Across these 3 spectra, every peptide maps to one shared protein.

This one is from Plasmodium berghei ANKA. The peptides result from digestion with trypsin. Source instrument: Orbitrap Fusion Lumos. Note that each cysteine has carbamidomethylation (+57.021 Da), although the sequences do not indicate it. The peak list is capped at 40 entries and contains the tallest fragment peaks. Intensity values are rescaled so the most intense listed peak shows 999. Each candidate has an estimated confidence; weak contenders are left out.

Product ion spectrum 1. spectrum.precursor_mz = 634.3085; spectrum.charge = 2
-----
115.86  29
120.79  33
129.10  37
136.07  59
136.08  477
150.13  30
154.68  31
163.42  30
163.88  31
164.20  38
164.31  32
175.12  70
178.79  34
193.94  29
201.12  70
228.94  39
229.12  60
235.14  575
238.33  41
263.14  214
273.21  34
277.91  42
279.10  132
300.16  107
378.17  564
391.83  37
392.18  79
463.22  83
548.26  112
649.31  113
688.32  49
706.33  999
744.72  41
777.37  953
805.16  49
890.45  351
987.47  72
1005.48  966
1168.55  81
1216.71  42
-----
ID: VYDLAGTCNVR (prob. 99%)
What each peak is: 175.12 y1, 548.26 y4, 649.31 y5, 706.33 y6, 777.37 y7, 890.45 y8, 1005.48 y9, 1168.55 y10, 263.14 b2, 378.17 b3, 688.32 y6-H2O, 987.47 y9-H2O, 235.14 a2, 201.12 internal-DL-CO, 229.12 internal-DL, 279.10 internal-YD, 300.16 internal-DLA, 392.18 internal-YDL, 463.22 internal-YDLA, 136.08 imm(Y)

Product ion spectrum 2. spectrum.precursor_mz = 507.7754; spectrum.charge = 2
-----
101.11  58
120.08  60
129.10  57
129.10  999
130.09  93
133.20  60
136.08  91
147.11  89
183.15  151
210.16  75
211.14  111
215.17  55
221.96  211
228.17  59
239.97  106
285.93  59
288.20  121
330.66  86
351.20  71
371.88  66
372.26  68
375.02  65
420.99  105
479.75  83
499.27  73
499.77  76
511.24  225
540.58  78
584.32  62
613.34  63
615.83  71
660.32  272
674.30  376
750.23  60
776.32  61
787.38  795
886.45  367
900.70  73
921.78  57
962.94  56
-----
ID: KVLYGCFK (prob. 99%)
What each peak is: 147.11 y1, 511.24 y4, 674.30 y5, 787.38 y6, 886.45 y7, 228.17 b2, 129.10 y1-H2O, 130.09 y1-NH3, 210.16 b2-H2O, 211.14 b2-NH3, 101.11 a1, 499.27 parent-NH3++, 120.08 imm(F), 136.08 imm(Y), 499.77 parent-NH3++ iso1

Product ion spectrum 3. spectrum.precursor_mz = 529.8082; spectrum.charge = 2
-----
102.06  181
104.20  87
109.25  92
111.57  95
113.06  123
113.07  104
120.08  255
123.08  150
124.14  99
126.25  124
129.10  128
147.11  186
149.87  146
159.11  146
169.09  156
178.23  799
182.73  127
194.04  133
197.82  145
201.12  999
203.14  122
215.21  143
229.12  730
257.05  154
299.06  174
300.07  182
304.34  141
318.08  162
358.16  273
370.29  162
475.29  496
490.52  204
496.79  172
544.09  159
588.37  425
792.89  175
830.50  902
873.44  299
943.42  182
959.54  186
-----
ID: VEELLSQLK (prob. 99%)
What each peak is: 147.11 y1, 475.29 y4, 588.37 y5, 830.50 y7, 959.54 y8, 229.12 b2, 358.16 b3, 129.10 y1-H2O, 201.12 a2, 102.06 imm(E)

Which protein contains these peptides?
DNA topoisomerase 2 (PBANKA_1011400, A0A509AJ99).

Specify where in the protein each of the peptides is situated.
VYDLAGTCNVR (226-236), KVLYGCFK (758-765), VEELLSQLK (1166-1174).

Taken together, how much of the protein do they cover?
28 of 1472 residues (2%).